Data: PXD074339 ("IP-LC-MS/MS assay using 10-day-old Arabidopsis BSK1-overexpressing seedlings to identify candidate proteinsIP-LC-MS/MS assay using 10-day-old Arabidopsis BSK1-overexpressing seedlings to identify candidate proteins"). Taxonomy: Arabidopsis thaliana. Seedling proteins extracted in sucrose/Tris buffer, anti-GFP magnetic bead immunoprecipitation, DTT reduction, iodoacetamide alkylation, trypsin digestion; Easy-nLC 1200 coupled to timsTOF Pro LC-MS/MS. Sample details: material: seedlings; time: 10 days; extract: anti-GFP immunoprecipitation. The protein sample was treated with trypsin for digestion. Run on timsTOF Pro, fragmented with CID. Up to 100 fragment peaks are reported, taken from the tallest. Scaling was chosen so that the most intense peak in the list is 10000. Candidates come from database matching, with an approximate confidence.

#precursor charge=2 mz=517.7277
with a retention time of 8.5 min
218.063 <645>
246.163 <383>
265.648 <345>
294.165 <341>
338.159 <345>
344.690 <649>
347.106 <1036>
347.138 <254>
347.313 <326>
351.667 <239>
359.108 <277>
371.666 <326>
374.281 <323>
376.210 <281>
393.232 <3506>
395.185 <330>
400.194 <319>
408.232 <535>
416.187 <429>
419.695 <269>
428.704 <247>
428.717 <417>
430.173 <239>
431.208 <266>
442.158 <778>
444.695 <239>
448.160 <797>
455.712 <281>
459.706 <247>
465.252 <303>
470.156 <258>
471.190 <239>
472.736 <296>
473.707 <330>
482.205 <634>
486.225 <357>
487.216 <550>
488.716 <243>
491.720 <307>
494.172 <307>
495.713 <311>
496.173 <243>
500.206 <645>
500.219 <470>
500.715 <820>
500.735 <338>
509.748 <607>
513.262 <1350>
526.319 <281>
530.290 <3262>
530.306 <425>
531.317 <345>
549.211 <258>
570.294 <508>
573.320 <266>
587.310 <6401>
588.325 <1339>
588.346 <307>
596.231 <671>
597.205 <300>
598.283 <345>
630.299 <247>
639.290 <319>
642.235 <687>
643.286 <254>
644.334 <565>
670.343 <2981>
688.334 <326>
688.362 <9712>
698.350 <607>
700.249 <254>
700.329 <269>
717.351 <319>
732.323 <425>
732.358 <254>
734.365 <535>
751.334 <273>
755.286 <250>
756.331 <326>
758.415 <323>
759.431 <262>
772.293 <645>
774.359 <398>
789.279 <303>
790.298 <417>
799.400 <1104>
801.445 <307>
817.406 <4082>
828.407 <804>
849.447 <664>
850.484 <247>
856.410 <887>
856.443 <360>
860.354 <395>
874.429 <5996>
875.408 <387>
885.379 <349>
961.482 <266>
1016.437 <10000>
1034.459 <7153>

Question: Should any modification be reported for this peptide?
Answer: Yes. Modification(s): carbamidomethylation on C1.

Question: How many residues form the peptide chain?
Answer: Length: 9 residues.

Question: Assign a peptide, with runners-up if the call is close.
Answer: C[+57.0215]GETGHFAR 99%

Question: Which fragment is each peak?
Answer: 246.16 [y2]; 393.23 [y3]; 530.29 [y4]; 265.65 [y4++]; 587.31 [y5]; 688.36 [y6]; 344.69 [y6++]; 817.41 [y7]; 874.43 [y8]; 218.06 [b2]; 347.11 [b3]; 448.16 [b4]; 642.24 [b6]; 860.35 [b8]; 513.26 [y4-NH3]; 570.29 [y5-NH3]; 670.34 [y6-H2O]; 799.40 [y7-H2O]; 856.41 [y8-H2O]; 428.72 [y8-H2O++]; 1034.46 [precursor]

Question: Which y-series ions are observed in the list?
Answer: y2, y3, y4, y5, y6, y7 and y8.

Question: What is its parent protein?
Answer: Serine/arginine-rich splicing factor RSZ22 (RSZ22, O81126), residues 104 to 112; number of other genes with the same peptide: 1.

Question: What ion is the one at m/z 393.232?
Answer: m/z 393.232 is labelled y3, which refers to the last 3 residues (FAR), charge 1+.